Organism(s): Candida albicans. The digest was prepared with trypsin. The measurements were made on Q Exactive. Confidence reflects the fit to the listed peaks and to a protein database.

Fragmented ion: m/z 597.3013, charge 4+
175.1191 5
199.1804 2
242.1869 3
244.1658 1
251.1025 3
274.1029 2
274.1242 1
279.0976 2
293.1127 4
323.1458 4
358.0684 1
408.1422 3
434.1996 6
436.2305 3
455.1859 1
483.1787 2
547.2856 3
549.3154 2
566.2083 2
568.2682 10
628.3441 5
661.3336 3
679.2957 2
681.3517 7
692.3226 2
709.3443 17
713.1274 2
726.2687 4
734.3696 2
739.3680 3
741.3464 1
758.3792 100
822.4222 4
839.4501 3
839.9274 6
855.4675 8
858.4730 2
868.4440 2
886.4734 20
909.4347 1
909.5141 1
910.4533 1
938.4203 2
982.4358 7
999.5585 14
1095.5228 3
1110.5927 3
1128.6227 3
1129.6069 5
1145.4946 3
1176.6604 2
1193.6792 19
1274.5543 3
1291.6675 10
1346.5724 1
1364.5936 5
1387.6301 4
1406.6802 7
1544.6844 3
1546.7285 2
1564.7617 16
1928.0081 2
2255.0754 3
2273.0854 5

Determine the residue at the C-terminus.
R, that is, arginine.

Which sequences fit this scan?
IC[Carbamidomethyl]ANHLISADYELKPNIGSDR
Conf.: 99%

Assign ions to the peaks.
y1 175.1191; LK internal 242.1869; DY-CO internal 251.1025; SAD internal 274.1029; b2 274.1242; DY internal 279.0976; YE internal 293.1127; ANH internal 323.1458; DYE internal 408.1422; y4 434.1996; ANHL internal 436.2305; C[Carbamidomethyl]ANH internal 483.1787; y5 547.2856; y6 661.3336; y18³⁺ 681.3517; b6-NH3 692.3226; b6 709.3443; y13²⁺ 739.3680; y7-NH3 741.3464; y7 758.3792; b7 822.4222; y8 886.4734; y9 999.5585; b10 1095.5228; y10-H2O 1110.5927; y11 1291.6675; b12 1387.6301; y12 1406.6802; y14-H2O 1546.7285; y14 1564.7617; y17 1928.0081; y20-H2O 2255.0754; y20 2273.0854

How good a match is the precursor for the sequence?
The deviation from the calculated m/z of 597.3009 is +0.6 ppm.

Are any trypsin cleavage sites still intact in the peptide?
Missed cleavages: none.